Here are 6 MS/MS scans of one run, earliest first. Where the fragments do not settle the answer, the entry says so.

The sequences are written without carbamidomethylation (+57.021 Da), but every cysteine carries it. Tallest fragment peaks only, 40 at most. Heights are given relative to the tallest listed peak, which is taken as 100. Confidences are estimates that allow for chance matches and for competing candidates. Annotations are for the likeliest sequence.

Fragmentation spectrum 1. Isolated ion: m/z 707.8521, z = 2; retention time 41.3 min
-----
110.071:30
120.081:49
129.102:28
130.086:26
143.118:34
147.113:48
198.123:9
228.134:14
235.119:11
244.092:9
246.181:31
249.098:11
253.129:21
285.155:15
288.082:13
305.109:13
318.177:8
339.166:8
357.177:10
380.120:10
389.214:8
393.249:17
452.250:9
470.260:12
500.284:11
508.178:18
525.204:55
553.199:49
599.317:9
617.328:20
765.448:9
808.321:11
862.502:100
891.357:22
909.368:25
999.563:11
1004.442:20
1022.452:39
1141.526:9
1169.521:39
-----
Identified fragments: 147.113 = y1+ | 246.181 = y2+ | 393.249 = y3+ | 765.448 = y7+ | 862.502 = y8+ | 999.563 = y9+ | 500.284 = y9++ | 288.082 = b3+ | 553.199 = b5+ | 808.321 = b8+ | 909.368 = b9+ | 1022.452 = b10+ | 1169.521 = b11+ | 129.102 = y1-H2O+ | 130.086 = y1-NH3+ | 891.357 = b9-H2O+ | 1004.442 = b10-H2O+ | 525.204 = a5+ | 1141.526 = a11+ | 235.119 = int HP | 244.092 = int DQ | 357.177 = int PSAT | 470.260 = int PSATL | 617.328 = int PSATLF | 110.071 = immonium H | 120.081 = immonium F
Likeliest peptide: N(deam)GDQHPSATLFVK - very high, 99%

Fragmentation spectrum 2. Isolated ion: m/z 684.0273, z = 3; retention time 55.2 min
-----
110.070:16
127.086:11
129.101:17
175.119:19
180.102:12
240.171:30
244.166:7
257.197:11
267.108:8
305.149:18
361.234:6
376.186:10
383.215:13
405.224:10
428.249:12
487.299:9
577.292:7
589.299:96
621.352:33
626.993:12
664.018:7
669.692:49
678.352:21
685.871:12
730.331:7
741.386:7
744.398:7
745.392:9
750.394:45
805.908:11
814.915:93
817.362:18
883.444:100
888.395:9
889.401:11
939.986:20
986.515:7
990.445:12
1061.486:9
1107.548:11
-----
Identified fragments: 175.119 = y1+ | 487.299 = y4+ | 744.398 = y6+ | 621.352 = y10++ | 685.871 = y11++ | 750.394 = y12++ | 814.915 = y13++ | 883.444 = y14++ | 589.299 = y14+++ | 939.986 = y15++ | 626.993 = y15+++ | 741.386 = y12-H2O++ | 805.908 = y13-H2O++ | 405.224 = b3-NH3+ | 257.197 = a2+ | 678.352 = p-NH3+++ | 267.108 = int HE | 110.070 = immonium H
Likeliest peptide: (carb)-KIHEEEVRELQEQLAR - very high, 98%

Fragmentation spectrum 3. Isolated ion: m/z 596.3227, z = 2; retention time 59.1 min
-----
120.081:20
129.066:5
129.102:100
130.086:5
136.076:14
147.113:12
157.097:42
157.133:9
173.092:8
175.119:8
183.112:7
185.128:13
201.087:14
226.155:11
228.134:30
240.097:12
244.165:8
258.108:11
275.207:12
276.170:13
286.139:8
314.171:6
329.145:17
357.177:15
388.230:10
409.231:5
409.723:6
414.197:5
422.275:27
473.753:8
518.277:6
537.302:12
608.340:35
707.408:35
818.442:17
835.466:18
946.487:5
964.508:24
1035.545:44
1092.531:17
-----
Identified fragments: 147.113 = y1+ | 275.207 = y2+ | 422.275 = y3+ | 537.302 = y4+ | 608.340 = y5+ | 707.408 = y6+ | 835.466 = y7+ | 964.508 = y8+ | 1035.545 = y9+ | 518.277 = y9++ | 157.097 = b1+ | 228.134 = b2+ | 357.177 = b3+ | 130.086 = y1-NH3+ | 818.442 = y7-NH3+ | 409.231 = y7-H2O++ | 409.723 = y7-NH3++ | 473.753 = y8-H2O++ | 129.102 = a1+ | 173.092 = int AE-CO | 201.087 = int AE | 240.097 = int EQ-H2O | 258.108 = int EQ | 276.170 = int FK | 286.139 = int VAD | 329.145 = int AEQ | 414.197 = int QVAD | 120.081 = immonium F
Likeliest peptide: (carb)-IAEQVADFKK - very high, 99%

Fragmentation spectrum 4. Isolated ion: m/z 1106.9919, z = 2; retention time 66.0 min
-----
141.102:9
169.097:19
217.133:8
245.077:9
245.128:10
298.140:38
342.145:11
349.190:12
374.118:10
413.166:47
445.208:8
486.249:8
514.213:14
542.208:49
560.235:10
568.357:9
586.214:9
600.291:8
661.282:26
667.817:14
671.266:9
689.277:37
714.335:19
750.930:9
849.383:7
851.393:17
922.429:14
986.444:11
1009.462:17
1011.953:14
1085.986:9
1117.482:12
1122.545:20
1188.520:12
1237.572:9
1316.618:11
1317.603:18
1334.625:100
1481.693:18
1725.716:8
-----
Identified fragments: 349.190 = y3+ | 486.249 = y4+ | 600.291 = y5+ | 714.335 = y6+ | 851.393 = y7+ | 922.429 = y8+ | 1009.462 = y9+ | 1122.545 = y10+ | 1237.572 = y11+ | 1334.625 = y12+ | 667.817 = y12++ | 1481.693 = y13+ | 1011.953 = y18++ | 1316.618 = y12-H2O+ | 1317.603 = y12-NH3+ | 141.102 = int PA-CO | 169.097 = int PA | 217.133 = int FP-CO | 245.077 = int ED | 245.128 = int FP | 298.140 = int PAE | 374.118 = int EDE | 413.166 = int PAED | 542.208 = int PAEDE | 689.277 = int PAEDEF
Likeliest peptide: (carb)-FPAEDEFPDLSAHNNHMAK - very high, 99%

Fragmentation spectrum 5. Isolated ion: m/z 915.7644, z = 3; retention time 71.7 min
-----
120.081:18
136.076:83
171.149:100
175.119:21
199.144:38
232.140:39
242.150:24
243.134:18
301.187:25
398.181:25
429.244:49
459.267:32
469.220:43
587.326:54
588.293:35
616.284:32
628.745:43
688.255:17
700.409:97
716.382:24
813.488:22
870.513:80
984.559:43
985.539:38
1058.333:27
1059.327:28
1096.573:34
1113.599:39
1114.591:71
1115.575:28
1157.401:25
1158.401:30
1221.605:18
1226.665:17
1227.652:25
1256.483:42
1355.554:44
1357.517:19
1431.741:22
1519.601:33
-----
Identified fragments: 175.119 = y1+ | 232.140 = y2+ | 459.267 = y4+ | 587.326 = y5+ | 700.409 = y6+ | 813.488 = y7+ | 870.513 = y8+ | 985.539 = y9+ | 1114.591 = y10+ | 199.144 = b2+ | 1256.483 = b11+ | 628.745 = b11++ | 1355.554 = b12+ | 1096.573 = y10-H2O+ | 171.149 = a2+ | 242.150 = int IQ | 243.134 = int IE | 136.076 = immonium Y
Likeliest peptide: VVNDDCTHEADVYIEN(deam)GIIQQVGR - very high, 99%

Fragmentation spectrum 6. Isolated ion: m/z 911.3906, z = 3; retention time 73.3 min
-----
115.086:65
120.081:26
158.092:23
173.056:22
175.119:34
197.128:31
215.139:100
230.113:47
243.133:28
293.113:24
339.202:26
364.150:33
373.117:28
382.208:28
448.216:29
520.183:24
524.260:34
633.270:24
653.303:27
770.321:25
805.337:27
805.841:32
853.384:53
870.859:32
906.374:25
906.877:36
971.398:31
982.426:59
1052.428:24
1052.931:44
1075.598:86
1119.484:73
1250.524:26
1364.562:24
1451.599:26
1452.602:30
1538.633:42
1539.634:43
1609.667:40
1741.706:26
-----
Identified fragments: 175.119 = y1+ | 524.260 = y3+ | 653.303 = y4+ | 853.384 = y6+ | 982.426 = y7+ | 1119.484 = y8+ | 1250.524 = y9+ | 1364.562 = y10+ | 1451.599 = y11+ | 1538.633 = y12+ | 1609.667 = y13+ | 805.337 = y13++ | 870.859 = y14++ | 906.374 = y15++ | 1052.428 = y17++ | 243.133 = b2+ | 158.092 = y1-NH3+ | 382.208 = b3-H2O+ | 215.139 = a2+ | 230.113 = int TQ | 293.113 = int YE | 364.150 = int YEA | 805.841 = y13++ M+1 | 906.877 = y15++ M+1 | 1052.931 = y17++ M+1 | 1452.602 = y11+ M+1 | 1539.634 = y12+ M+1
Likeliest peptide: EIR(cit)TQYEAMASSNMHEAEEWYR - moderate, 65%; alternatively EIRTQ(deam)YEAMASSNMHEAEEWYR - very low, 15%; alternatively EIRTQYEAMASSNMHEAEEWYR selected as M+1 - very low, 10%

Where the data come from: Sample species: Homo sapiens. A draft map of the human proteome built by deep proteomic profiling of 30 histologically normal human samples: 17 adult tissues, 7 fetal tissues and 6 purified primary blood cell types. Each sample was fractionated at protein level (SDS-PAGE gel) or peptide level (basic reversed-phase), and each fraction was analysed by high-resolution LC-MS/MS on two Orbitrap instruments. Digestion of the proteins employed trypsin. Frag. method: HCD.